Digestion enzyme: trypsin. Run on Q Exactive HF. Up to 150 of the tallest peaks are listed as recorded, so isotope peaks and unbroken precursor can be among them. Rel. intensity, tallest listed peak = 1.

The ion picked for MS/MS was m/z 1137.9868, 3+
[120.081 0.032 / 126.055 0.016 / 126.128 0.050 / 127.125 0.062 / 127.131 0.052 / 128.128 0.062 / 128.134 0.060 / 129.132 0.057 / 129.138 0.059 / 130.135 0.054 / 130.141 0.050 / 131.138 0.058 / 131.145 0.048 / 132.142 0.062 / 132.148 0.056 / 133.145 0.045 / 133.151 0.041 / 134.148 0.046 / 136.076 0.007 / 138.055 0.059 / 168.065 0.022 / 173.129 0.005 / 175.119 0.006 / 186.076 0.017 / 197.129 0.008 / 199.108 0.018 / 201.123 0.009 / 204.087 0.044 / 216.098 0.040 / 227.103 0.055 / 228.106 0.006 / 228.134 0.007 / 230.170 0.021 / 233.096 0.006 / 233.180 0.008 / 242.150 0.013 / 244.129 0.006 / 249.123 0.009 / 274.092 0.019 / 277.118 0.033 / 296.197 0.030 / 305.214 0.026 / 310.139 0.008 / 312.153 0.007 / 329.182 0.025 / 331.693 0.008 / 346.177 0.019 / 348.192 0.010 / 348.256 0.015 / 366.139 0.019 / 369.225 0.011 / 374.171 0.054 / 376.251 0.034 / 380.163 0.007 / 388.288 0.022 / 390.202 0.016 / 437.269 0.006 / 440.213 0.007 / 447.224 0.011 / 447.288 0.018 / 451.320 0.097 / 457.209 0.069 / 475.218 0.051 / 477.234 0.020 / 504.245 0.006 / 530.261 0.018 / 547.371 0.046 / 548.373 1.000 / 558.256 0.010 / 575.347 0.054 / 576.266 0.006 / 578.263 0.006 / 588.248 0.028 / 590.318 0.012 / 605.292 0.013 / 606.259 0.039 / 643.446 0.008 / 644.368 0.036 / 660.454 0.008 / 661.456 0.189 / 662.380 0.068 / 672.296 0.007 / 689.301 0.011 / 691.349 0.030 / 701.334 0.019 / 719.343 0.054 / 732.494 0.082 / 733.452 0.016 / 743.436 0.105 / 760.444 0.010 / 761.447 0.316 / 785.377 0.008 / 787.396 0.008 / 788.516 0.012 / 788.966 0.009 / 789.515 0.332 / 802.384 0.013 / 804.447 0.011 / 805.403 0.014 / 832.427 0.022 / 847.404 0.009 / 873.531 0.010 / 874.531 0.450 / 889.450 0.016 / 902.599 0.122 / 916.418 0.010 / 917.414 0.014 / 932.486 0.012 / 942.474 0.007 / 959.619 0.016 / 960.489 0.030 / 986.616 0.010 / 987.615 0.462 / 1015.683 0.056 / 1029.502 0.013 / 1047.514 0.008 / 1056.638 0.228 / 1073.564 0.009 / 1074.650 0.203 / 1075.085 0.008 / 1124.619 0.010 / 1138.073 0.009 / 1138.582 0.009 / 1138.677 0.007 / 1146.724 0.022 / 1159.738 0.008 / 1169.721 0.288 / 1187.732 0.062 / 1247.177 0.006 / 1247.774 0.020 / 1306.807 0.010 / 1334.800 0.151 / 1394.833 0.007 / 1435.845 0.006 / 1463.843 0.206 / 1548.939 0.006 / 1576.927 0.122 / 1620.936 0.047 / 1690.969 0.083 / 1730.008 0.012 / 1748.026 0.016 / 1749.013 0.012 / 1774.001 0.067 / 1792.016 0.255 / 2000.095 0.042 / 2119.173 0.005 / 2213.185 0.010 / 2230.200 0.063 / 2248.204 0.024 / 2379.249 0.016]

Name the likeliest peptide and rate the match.
[+304.2071]-AAQSVLISLFELNTPEFTMLLGALPK[+304.2071]
Conf.: near certain

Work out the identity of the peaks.
mz,ion
120.081,imm. F
126.128,tag reporter
127.125,tag reporter
127.131,tag reporter
128.128,tag reporter
128.134,tag reporter
129.132,tag reporter
129.138,tag reporter
130.135,tag reporter
130.141,tag reporter
131.138,tag reporter
131.145,tag reporter
132.142,tag reporter
132.148,tag reporter
133.145,tag reporter
133.151,tag reporter
134.148,tag reporter
173.129,internal-IS-CO
199.108,internal-TP
201.123,internal-IS
216.098,internal-QS
227.103,internal-PE
228.106,internal-PE iso1
228.134,internal-LN
233.096,internal-TM
242.150,internal-LGA
249.123,internal-FT
277.118,internal-FE
305.214,tag ion
329.182,internal-LNT
346.177,internal-TML
348.192,internal-SLF
348.256,a_1
374.171,internal-PEF
376.251,b_1
380.163,internal-FTM
390.202,internal-LFE
447.288,b_2
451.320,y_1
475.218,internal-TPEF
477.234,internal-SLFE
504.245,internal-FELN
548.373,y_2
575.347,b_3
606.259,internal-PEFTM
643.446,y_3-H2O
644.368,b_4-H2O
661.456,y_3
662.380,b_4
719.343,internal-PEFTML
732.494,y_4
733.452,a_5
743.436,b_5-H2O
761.447,b_5
789.515,y_5
874.531,b_6
902.599,y_6
959.619,a_7
987.615,b_7
1015.683,y_7
1056.638,b_8-H2O
1074.650,b_8
1146.724,y_8
1159.738,a_9
1169.721,b_9-H2O
1187.732,b_9
1247.774,y_9
1306.807,a_10
1334.800,b_10
1394.833,y_10
1435.845,a_11
1463.843,b_11
1548.939,a_12
1576.927,b_12
1620.936,y_12
1690.969,b_13
1774.001,b_14-H2O
1792.016,b_14
2000.095,b_16-H2O
2248.204,b_18-H2O
2379.249,b_19-H2O

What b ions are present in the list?
b1, b2, b3, b4, b5, b6, b7, b8, b9, b10, b11, b12, b13 and b14.

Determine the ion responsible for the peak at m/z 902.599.
Ion y_6 is the peak at m/z 902.599: the last 6 residues (LGALPK), charge 1+.

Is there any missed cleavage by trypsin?
It has none.